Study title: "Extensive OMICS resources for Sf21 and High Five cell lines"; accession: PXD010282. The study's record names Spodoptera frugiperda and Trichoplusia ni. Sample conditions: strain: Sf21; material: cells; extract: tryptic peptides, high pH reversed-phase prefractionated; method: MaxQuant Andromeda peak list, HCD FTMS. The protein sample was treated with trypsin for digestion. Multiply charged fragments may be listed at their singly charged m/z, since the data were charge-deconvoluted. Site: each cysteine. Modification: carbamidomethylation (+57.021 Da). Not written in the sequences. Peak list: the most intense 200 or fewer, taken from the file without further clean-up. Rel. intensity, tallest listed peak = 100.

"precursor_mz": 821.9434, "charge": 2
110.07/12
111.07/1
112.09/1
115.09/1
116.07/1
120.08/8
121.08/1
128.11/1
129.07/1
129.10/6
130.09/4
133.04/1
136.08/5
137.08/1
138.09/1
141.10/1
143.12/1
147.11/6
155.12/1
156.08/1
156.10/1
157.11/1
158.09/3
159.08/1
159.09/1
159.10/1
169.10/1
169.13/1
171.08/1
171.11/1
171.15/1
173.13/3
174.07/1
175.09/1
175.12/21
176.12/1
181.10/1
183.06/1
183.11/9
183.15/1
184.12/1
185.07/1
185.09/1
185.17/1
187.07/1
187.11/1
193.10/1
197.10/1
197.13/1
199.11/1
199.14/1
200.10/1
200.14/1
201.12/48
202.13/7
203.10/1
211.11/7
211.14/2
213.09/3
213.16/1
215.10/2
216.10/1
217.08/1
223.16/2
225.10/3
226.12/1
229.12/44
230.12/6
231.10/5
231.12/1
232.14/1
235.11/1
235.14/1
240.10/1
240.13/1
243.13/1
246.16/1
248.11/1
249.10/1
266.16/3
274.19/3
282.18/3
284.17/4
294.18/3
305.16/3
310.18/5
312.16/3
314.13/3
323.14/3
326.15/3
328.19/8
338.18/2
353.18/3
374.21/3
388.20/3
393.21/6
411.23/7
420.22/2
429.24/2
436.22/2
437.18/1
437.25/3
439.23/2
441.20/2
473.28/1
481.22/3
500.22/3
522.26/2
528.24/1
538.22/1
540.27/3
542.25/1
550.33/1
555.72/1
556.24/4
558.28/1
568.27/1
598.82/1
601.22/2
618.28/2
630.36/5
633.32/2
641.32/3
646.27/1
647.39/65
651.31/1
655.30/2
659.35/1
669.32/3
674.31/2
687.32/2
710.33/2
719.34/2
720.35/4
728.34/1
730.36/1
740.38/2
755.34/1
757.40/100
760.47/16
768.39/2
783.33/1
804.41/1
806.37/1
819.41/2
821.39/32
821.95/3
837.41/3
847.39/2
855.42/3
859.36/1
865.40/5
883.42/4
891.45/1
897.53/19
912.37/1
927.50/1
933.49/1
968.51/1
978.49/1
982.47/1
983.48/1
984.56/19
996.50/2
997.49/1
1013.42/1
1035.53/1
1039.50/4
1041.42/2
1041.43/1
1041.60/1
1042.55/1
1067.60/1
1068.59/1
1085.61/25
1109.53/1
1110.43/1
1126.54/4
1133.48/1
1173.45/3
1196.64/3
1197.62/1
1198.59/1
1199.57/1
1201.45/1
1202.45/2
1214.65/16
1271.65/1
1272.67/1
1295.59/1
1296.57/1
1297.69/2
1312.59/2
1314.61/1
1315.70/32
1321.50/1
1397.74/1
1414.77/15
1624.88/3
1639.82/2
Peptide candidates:
1. EVVTETSHIPLYVR (prob. 99%)
Formula: C74H119N19O23; Calculated monoisotopic mass: 1641.8726 Da; Share of listed intensity explained: 57%; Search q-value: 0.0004; Order taken from the database: E1-V2
Peak labels: 110.07 (immonium H), 111.07 (immonium H+i), 112.09 (immonium R-NH3), 136.08 (immonium Y), 137.08 (immonium Y+i), 157.11 (y1-H2O), 158.09 (y1-NH3), 171.15 (internal VV-CO), 175.12 (y1), 176.12 (y1+i), 183.15 (internal IP-CO), 197.10 (internal SH-CO), 199.14 (internal VV), 201.12 (a2), 202.13 (a2+i), 203.10 (internal TE-CO), 211.11 (b2-H2O), 211.14 (internal IP), 213.09 (internal TE-H2O), 225.10 (internal SH), 229.12 (b2), 230.12 (b2+i), 231.10 (internal TE), 274.19 (y2), 310.18 (b3-H2O), 326.15 (internal TSH), 328.19 (b3), 338.18 (internal SHI), 374.21 (internal PLY), 411.23 (b4-H2O), 420.22 (y3-NH3), 429.24 (b4), 437.25 (y3), 439.23 (internal TSHI), 473.28 (internal PLYV), 540.27 (b5-H2O), 550.33 (y4), 558.28 (b5), 598.82 (y10-H2O^2), 630.36 (y5-NH3), 641.32 (b6-H2O), 647.39 (y5), 728.34 (b7-H2O), 760.47 (y6), 855.42 (a8), 865.40 (b8-H2O), 883.42 (b8), 897.53 (y7), 968.51 (a9), 978.49 (b9-H2O), 984.56 (y8), 996.50 (b9), 1067.60 (y9-H2O), 1068.59 (y9-NH3), 1085.61 (y9), 1196.64 (y10-H2O), 1197.62 (y10-NH3), 1214.65 (y10), 1297.69 (y11-H2O), 1315.70 (y11), 1397.74 (y12-NH3), 1414.77 (y12)